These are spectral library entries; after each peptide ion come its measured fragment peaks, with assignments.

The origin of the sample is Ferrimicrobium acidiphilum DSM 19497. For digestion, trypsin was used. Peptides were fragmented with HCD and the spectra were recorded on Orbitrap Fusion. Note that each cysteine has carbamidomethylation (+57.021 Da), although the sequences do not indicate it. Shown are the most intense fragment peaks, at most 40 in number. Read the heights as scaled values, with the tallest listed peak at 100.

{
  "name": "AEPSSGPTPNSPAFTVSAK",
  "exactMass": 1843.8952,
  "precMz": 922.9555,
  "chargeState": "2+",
  "peakList": [[169.895, 3], [173.404, 13], [232.709, 3], [254.114, 5], [272.766, 4], [305.182, 7, "y3"], [404.249, 4, "y4"], [559.799, 8, "y11^2+"], [726.551, 4], [730.881, 7, "y15^2+"], [804.907, 5], [813.913, 10, "y17-18^2+"], [820.462, 15, "y8"], [822.920, 100, "y17^2+"], [870.986, 4], [907.485, 9, "y9"], [1055.745, 4], [1118.588, 50, "y11"], [1278.034, 4], [1316.683, 24, "y13"], [1373.697, 17, "y14"], [1460.731, 10, "y15"], [1644.833, 5, "y17"]]
}
How sure: firm

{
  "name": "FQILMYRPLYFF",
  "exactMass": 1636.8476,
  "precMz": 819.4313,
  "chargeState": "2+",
  "peakList": [[139.071, 5], [140.757, 5], [165.102, 24], [173.382, 25], [185.415, 7], [259.109, 13, "b2-17"], [270.504, 7], [276.135, 100, "b2"], [313.156, 17, "y2"], [319.233, 7], [389.218, 41, "b3"], [686.356, 12, "y5"], [843.451, 10], [952.501, 11, "b7"], [953.506, 12, "b7 isotope"], [1005.519, 32, "y7"], [1050.567, 9], [1136.562, 57, "y8"], [1162.637, 14, "b9"], [1163.632, 14, "b9 isotope"], [1249.644, 84, "y9"], [1314.896, 8], [1325.711, 31, "b10"], [1326.708, 44, "b10 isotope"], [1362.732, 67, "y10"], [1363.732, 75, "y10 isotope"], [1474.804, 11], [1595.277, 10]]
}
How sure: firm

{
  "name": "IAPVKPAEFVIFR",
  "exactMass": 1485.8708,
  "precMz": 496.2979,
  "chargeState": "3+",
  "peakList": [[129.102, 26], [157.134, 26, "a2"], [169.098, 2, "internal AP"], [169.134, 15, "internal PV-28"], [175.119, 3, "y1"], [185.129, 19, "b2"], [197.129, 11, "internal PV"], [228.171, 5, "internal VK"], [268.167, 2, "internal APV"], [297.685, 2], [298.140, 2, "internal PAE"], [311.682, 3], [322.188, 9, "y2"], [325.224, 9, "internal PVK"], [371.219, 6], [385.216, 7], [420.752, 4], [428.921, 2], [429.255, 4], [434.750, 3], [434.925, 39, "y11^3+"], [435.264, 62], [435.593, 8], [489.775, 6, "y8^2+"], [534.341, 19, "y4"], [545.310, 3, "y9-17^2+"], [553.822, 30, "y9^2+"], [603.357, 4, "y10^2+"], [622.356, 6, "internal PVKPAE"], [651.883, 35, "y11^2+"], [681.409, 14, "y5"], [687.401, 14, "y12^2+"], [687.903, 14, "y12^2+ isotope"], [769.424, 9], [810.449, 4, "y6"], [868.492, 2], [881.487, 4, "y7"], [978.539, 100, "y8"], [1106.633, 10, "y9"], [1205.697, 2, "y10"]]
}
How sure: firm